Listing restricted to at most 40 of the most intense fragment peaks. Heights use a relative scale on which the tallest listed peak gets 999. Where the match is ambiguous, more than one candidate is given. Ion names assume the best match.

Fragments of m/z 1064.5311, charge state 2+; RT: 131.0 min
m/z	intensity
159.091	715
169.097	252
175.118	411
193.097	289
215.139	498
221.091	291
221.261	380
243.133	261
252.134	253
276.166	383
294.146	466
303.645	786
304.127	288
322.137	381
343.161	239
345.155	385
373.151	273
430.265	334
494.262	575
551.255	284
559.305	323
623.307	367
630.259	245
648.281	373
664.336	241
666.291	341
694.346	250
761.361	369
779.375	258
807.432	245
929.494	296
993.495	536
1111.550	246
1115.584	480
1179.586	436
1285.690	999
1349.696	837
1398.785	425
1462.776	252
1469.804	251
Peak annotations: 294.146 -> y2 +M(+15.99)K | 494.262 -> y4 +SI | 623.307 -> y5 +E | 694.346 -> y6 +A | 807.432 -> y7 +L | 993.495 -> y9 +AD | 1179.586 -> y11 +SV | 1349.696 -> y13 +GL | 1462.776 -> y14 +I | 221.091 -> b2 +GY | 322.137 -> b3 +T | 666.291 -> b6 +SWA | 779.375 -> b7 +I | 430.265 -> y4-CH4SO | 559.305 -> y5-CH4SO | 929.494 -> y9-CH4SO | 1285.690 -> y13-CH4SO | 1398.785 -> y14-CH4SO | 304.127 -> b3-H2O | 648.281 -> b6-H2O | 761.361 -> b7-H2O | 193.097 -> a2 | 345.155 -> internal-SWA | 159.091 -> W immonium
Rank 1: GYTSWAIGLSVADLAESIM(+15.99)K
Conf.: 99%
PTMs: oxidation on M19 | Elemental formula: C95H150N22O31S | Monoisotopic mass: 2127.0558 Da | Precursor error: -3.8 ppm | Intensity explained: 65% | Backbone bonds with an ion: 11 of 19 | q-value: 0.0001 | Protein match: L-lactate dehydrogenase A chain (LDHA, P00338) | Protein positions: 246-265 | Stretches of unproven order: G1-Y2, S4-A6, G8-L9, S10-V11, A12-D13, S17-I18, M19-K20

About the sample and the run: The study's record names Caenorhabditis elegans and Homo sapiens. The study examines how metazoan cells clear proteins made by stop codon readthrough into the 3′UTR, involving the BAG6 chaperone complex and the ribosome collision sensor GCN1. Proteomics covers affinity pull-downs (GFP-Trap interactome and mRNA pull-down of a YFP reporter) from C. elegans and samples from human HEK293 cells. The enzyme used for digestion was trypsin. Fragmentation by HCD; spectra measured on Q Exactive HF.